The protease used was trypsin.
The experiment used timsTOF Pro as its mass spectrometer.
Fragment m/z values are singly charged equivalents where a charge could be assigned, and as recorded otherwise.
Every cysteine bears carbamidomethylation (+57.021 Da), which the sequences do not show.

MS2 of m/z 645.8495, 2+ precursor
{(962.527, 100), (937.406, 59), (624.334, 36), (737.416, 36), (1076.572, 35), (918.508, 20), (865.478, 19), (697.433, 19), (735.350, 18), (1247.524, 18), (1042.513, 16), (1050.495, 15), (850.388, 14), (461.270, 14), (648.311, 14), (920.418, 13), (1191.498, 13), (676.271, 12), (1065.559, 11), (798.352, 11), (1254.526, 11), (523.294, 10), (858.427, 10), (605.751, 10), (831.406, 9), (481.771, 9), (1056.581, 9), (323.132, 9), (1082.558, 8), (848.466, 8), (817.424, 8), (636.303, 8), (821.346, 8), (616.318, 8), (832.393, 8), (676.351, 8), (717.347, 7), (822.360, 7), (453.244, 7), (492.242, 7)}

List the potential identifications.
TINPQIYSQVK
Posterior probability: 90%

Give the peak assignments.
  453.244 int(INPQ)
  461.270 y4
  481.771 y8++
  492.242 int(QIYS)
  624.334 y5
  737.416 y6
  865.478 y7
  962.527 y8
  1076.572 y9

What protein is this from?
Leucine rich repeat containing 37 (Lrrc37, A2A9H6), residues 743 to 753.

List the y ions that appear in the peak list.
y4, y5, y6, y7, y8 and y9.

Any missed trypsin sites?
No site was missed.